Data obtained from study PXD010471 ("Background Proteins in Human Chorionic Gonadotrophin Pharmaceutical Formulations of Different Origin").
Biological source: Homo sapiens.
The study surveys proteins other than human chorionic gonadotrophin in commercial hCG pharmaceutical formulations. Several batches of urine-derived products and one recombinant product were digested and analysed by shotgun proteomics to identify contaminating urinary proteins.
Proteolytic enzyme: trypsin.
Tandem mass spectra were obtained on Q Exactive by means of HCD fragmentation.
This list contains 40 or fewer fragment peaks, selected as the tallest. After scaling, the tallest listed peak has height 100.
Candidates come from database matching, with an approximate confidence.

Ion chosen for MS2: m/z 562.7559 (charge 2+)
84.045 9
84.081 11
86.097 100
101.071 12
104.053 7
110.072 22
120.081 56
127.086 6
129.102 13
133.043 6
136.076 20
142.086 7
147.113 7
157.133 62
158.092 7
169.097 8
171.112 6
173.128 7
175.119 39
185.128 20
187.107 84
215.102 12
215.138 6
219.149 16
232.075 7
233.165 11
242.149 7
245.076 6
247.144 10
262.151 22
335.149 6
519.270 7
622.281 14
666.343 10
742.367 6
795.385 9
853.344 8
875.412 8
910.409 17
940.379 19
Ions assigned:
175.119  y1
666.343  y5
795.385  y6
910.409  y7
215.102  b2
158.092  y1-NH3
187.107  a2
232.075  CQ internal
242.149  QL internal
245.076  DE internal
84.045  immonium E-H2O
86.097  immonium L/I
101.071  immonium Q
120.081  immonium F
Top hit: DVDECQLFR
Match confidence: 98%
Next best: none in contention
PTMs: none; Theoretical neutral mass: 1123.4968 Da; Precursor mass error: +0.4 ppm; Intensity explained: 53%; Source protein: Latent-transforming growth factor beta-binding protein 4 (LTBP4, Q8N2S1); Location: 1253-1261; Organism: Homo sapiens; Observed mass: 1123.497 Da; Order not shown by the fragments: D1-V2, C5-F8